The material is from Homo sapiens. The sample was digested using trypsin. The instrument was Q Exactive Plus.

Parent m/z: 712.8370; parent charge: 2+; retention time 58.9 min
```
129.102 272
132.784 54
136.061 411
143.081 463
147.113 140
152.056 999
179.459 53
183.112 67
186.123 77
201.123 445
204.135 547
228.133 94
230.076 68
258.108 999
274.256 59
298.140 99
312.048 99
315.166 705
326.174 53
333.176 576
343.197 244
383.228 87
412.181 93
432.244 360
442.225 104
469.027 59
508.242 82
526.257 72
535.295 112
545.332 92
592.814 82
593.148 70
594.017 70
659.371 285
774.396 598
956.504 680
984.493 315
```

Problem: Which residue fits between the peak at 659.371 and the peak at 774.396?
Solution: Subtraction gives 115.025, which matches the residue mass of aspartate (D) (115.027).

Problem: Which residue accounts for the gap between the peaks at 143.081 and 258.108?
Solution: gap=115.027; residue=aspartate (D); residue mass=115.027

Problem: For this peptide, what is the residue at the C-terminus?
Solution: K, that is, lysine.

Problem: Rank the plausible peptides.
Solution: AADIS(+79.97)LDNLVEGK (prob. 99%)

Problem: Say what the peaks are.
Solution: y1 +K 147.113, y2 +G 204.135, y3 +E 333.176, y4 +V 432.244, y5 +L 545.332, y6 +N 659.371, y7 +D 774.396, b2 +AA 143.081, b3 +D 258.108, y1-H2O 129.102, y2-H2O 186.123, y3-H2O 315.166, y9-H3PO4 956.504, y10-H3PO4++ 535.295, y11-H3PO4++ 592.814, internal-NL 228.133, internal-DN 230.076

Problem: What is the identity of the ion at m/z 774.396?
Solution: At m/z 774.396 the ion is y7, which denotes the last 7 residues (DNLVEGK), charge 1+.

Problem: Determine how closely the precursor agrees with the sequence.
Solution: The theoretical m/z is 712.8371, which gives an error of -0.1 ppm.

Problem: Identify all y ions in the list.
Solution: y1, y2, y3, y4, y5, y6 and y7.